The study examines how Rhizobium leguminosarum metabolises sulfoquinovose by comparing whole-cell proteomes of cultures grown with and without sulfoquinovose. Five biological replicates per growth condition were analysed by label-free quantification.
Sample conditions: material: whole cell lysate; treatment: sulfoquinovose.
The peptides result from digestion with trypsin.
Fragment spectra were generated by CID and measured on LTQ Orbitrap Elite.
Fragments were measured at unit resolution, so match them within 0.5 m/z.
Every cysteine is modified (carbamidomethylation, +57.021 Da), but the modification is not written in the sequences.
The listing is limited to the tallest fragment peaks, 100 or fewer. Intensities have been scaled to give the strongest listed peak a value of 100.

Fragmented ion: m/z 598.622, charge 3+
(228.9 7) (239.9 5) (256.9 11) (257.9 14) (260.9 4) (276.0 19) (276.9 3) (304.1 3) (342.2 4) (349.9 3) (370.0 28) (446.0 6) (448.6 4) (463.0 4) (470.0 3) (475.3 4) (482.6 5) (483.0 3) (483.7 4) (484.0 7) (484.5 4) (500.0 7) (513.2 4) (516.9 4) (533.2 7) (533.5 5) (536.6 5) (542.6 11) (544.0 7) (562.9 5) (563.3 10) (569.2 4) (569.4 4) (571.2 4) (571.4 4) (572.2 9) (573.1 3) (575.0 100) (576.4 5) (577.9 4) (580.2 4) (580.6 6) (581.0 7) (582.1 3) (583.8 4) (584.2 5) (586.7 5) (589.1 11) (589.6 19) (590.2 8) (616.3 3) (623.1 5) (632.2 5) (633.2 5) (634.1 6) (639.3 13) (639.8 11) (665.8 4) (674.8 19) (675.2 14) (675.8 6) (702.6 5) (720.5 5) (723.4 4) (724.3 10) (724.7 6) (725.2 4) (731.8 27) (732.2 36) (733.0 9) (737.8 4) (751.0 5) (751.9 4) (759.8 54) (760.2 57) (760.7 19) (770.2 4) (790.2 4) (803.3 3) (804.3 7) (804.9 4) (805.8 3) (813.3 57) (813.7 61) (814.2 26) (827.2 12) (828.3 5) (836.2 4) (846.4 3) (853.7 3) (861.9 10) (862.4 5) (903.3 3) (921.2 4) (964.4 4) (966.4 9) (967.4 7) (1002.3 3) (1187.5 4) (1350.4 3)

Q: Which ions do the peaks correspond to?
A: 276.0 y2 +EK | 827.2 y7 | 964.4 y8 +H | 589.6 y10++ +LT | 639.3 y11++ +V | 674.8 y12++ +A | 732.2 y13++ +N | 813.7 y14++ +Y | 542.6 y14+++ | 861.9 y15++ +P | 575.0 y15+++ | 616.3 b6 | 760.2 b14++ | 828.3 y7 isotope

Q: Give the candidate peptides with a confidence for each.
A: APYNAVLTHGFTMDEK
P(correct): 99%

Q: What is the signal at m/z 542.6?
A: m/z 542.6 is identified as y14+++, representing the last 14 residues (YNAVLTHGFTMDEK), charge 3+.